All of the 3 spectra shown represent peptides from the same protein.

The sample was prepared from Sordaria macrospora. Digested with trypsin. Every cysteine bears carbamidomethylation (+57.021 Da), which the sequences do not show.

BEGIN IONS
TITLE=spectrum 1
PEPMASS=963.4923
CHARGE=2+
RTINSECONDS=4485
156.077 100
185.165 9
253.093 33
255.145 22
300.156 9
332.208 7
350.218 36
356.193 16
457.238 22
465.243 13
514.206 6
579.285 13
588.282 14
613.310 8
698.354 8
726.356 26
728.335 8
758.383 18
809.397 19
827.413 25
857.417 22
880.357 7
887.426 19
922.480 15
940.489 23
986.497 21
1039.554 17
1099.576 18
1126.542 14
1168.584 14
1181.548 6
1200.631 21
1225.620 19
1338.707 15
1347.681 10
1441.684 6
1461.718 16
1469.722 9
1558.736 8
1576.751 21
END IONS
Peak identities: y1 +H at 156.08, y2 +V at 255.15, y3 +T at 356.19, y4 +T at 457.24, y5 +M at 588.28, y7 +GL at 758.38, y8 +E at 887.43, y9 +V at 986.50, y10 +I at 1099.58, y11 +T at 1200.63, y12 +F at 1347.68, y13 +N at 1461.72, y14 +D at 1576.75, y15 2+ +H at 857.42, b3 +VIH at 350.22, b4 +D at 465.24, b5 +N at 579.29, b6 +F at 726.36, b7 +T at 827.41, b8 +I at 940.49, b9 +V at 1039.55, b10 +E at 1168.58, b11 +G at 1225.62, b11 2+ at 613.31, b12 +L at 1338.71, b13 +M at 1469.72, y14-H2O at 1558.74, b3-H2O at 332.21, b7-H2O at 809.40, b8-H2O at 922.48, a2 at 185.17, internal-HD at 253.09, internal-EGL at 300.16, internal-HDNF at 514.21
Match: VIHDNFTIVEGLMTTVH
Est. probability: 99%

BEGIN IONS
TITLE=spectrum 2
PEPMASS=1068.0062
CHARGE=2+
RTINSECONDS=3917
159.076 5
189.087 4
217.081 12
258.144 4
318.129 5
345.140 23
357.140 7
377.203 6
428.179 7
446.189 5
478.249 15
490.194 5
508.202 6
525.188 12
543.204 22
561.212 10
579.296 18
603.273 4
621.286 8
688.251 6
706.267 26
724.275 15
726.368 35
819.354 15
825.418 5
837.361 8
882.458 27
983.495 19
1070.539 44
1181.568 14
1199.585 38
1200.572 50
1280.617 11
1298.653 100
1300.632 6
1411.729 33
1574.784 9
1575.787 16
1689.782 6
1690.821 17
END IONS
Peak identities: y3 +TEK at 377.20, y4 +T at 478.25, y5 +T at 579.30, y6 +F at 726.37, y8 +GV at 882.46, y9 +T at 983.50, y10 +S at 1070.54, y11 +E at 1199.59, y12 +V at 1298.65, y13 +I at 1411.73, y14 +Y at 1574.78, b2 +SE at 217.08, b3 +T at 318.13, b5 +GA at 446.19, b6 +D at 561.21, b7 +Y at 724.28, b8 +I at 837.36, y2-H2O at 258.14, y11-H2O at 1181.57, y12-H2O at 1280.62, b4-H2O at 357.14, b5-H2O at 428.18, b6-H2O at 543.20, b7-H2O at 706.27, b8-H2O at 819.35, a2 at 189.09, internal-TG at 159.08, internal-TGAD at 345.14, y14 M+1 at 1575.79
Match: SETGADYIVESTGVFTTTEK
Est. probability: 99%

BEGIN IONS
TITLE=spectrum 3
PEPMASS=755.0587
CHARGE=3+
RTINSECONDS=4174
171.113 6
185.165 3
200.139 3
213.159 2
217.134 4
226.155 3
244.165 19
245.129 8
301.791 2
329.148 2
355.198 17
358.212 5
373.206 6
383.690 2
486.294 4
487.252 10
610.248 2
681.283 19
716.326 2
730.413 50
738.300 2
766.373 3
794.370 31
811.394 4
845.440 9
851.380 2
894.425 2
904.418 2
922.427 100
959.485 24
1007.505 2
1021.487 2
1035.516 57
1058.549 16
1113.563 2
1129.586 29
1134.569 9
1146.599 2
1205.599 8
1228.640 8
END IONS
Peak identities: y2 +PK at 244.17, y3 +E at 373.21, y4 +I at 486.29, y6 +PF at 730.41, y7 +D at 845.44, y8 +N at 959.49, y9 +V at 1058.55, y10 +A at 1129.59, y11 +V at 1228.64, b6 at 681.28, b7 +I at 794.37, b8 +Q at 922.43, b9 +I at 1035.52, b10 +V at 1134.57, b11 +A at 1205.60, y2-H2O at 226.16, y3-H2O at 355.20, b8-H2O at 904.42, a7 at 766.37, a8 at 894.43, internal-VA at 171.11, internal-IV-CO at 185.17, internal-IV at 213.16, internal-PF-CO at 217.13, internal-PF at 245.13, internal-PFI at 358.21, internal-PFIE at 487.25
Match: AIEHDDIQIVAVNDPFIEPK
Est. probability: 99%

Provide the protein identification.
Glyceraldehyde-3-phosphate dehydrogenase (GPD, Q8WZN0).

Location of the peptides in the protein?
AIEHDDIQIVAVNDPFIEPK (21-40), SETGADYIVESTGVFTTTEK (87-106), VIHDNFTIVEGLMTTVH (162-178).

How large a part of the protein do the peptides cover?
The peptides cover 57 of the 338 residues, i.e. 17%.